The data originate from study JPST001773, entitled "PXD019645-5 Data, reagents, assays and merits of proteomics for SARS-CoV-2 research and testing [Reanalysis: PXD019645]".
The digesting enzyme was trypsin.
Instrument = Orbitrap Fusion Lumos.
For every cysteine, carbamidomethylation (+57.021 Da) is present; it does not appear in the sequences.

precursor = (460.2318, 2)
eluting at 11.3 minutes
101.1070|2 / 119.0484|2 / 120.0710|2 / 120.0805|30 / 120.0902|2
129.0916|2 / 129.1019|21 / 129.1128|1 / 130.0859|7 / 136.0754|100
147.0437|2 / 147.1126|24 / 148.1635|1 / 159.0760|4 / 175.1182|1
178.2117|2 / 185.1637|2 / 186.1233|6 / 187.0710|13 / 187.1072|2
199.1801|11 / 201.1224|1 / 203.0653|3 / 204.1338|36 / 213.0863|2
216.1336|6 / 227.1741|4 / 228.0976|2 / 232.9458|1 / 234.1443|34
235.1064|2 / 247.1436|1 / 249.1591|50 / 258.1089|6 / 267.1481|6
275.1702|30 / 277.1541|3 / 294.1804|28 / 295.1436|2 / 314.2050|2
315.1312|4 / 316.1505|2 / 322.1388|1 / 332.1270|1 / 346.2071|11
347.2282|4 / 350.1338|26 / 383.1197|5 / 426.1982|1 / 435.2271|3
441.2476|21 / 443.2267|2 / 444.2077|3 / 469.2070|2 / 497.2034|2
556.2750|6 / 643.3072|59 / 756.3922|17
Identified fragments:
| m/z | ion |
|---|---|
| 101.1070 | Imm-K |
| 120.0805 | Imm-F |
| 129.1019 | y(1)-H2O+ |
| 130.0859 | y(1)-NH3+ |
| 136.0754 | Imm-Y |
| 147.1126 | y(1)+ |
| 201.1224 | int(IS) |
| 203.0653 | int(SD) |
| 249.1591 | a(2)+ |
| 267.1481 | int(FF-CO) |
| 277.1541 | b(2)+ |
| 294.1804 | y(2)+ |
| 295.1436 | int(FF) |
| 316.1505 | int(ISD) |
| 350.1338 | int(SDF) |
| 441.2476 | y(3)+ |
| 497.2034 | int(SDFF) |
| 556.2750 | y(4)+ |
| 643.3072 | y(5)+ |
| 756.3922 | y(6)+ |
Candidates:
* YISDFFK: near certain, 99%
Theoretical neutral mass: 918.4487 Da; Intensity explained: 66%; Bonds covered: 6 of 6; Neutral mass: 918.449 Da; Residues the ladder does not order: none